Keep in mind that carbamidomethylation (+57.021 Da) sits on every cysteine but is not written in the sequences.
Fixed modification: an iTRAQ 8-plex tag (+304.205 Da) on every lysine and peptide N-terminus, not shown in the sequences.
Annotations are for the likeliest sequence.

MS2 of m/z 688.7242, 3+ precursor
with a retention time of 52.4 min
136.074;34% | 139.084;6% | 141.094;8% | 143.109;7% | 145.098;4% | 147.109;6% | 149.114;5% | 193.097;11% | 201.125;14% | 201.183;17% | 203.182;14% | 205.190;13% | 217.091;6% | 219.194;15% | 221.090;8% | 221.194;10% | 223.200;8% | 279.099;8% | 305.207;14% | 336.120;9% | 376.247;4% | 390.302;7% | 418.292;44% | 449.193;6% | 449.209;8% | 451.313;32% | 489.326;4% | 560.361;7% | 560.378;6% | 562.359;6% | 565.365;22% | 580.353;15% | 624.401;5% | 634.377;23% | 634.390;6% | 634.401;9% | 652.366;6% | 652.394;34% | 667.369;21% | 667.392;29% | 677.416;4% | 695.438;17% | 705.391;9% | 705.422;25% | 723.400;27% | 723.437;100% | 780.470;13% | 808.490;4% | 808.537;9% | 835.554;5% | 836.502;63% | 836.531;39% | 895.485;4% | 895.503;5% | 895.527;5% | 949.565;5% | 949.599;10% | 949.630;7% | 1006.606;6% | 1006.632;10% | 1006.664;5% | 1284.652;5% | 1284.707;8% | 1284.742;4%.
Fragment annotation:
723.437  b4+
418.292  b1+
836.531  b5+
136.074  Y immonium
652.394  b3+
451.313  y1+
667.392  y3+
705.422  b4-H2O+
565.365  b2+
695.438  a4+
580.353  y2+
780.470  y4+
193.097  internal-GY-CO
1006.632  b7+
949.599  b6+
336.120  internal-GYD
279.099  internal-YD
1284.707  b9+
221.090  internal-GY
390.302  a1+
562.359  y2-H2O+
634.390  b3-H2O+
895.503  y5+
624.401  a3+
Likeliest peptide: LFSALLGYDISEK (prob. 0.99)
Chemical formula: C82[13C]14H154N20[15N]2O27
Precursor error: -12.4 ppm
Explained intensity: 55%
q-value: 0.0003
Source protein: POPDC1-3 domain-containing protein (POPDC2, A0ABI7Y8L2)
Position in protein: 232-244
Protein's organism: Felis catus
Order taken from the database: none

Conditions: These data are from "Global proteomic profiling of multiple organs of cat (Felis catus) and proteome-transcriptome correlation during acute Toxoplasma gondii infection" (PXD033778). Biological source: Felis catus. Sample conditions: time: 7 days post-infection. Enzyme used for proteolysis: trypsin. These spectra were measured on TripleTOF 5600.